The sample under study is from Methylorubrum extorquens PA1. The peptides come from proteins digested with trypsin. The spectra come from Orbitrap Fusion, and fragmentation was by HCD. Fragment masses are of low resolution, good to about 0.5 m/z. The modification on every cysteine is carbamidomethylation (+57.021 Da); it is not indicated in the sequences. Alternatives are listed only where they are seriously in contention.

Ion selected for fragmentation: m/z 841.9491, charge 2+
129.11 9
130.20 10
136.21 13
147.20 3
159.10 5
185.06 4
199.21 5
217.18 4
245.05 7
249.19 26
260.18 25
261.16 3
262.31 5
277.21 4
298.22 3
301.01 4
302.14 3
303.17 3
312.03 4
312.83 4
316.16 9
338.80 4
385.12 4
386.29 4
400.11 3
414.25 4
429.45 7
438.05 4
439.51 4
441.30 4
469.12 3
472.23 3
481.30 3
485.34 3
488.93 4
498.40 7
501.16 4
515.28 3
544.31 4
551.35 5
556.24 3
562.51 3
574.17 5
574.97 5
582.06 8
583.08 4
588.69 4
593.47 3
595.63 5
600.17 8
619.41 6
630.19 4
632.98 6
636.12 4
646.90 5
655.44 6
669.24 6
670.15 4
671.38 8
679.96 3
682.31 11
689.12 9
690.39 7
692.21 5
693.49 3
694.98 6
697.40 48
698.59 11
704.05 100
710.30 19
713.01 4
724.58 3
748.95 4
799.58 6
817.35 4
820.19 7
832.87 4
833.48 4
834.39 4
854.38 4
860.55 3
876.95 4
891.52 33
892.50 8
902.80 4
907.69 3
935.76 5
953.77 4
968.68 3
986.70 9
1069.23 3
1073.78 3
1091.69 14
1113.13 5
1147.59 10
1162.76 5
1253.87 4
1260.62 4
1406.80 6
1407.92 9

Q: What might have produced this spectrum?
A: IYPFASIGHPPQDLK - 0.99

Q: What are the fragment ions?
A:
y1-H2O+: 129.11
y1-NH3+: 130.20
Y immonium: 136.21
y1+: 147.20
a2+: 249.19
y2+: 260.18
b2+: 277.21
y4-H2O+: 485.34
y11++ or b11-H2O++: 582.06
y5+: 600.17
y6+: 697.40
y6+ iso1: 698.59
y13++: 704.05
y7+: 834.39
y8+: 891.52
y8+ iso1: 892.50
b9+ or y9-H2O+: 986.70
y10+: 1091.69

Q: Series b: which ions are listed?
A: b2.

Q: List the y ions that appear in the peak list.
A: y1, y2, y5, y6, y7, y8, y10 and y13.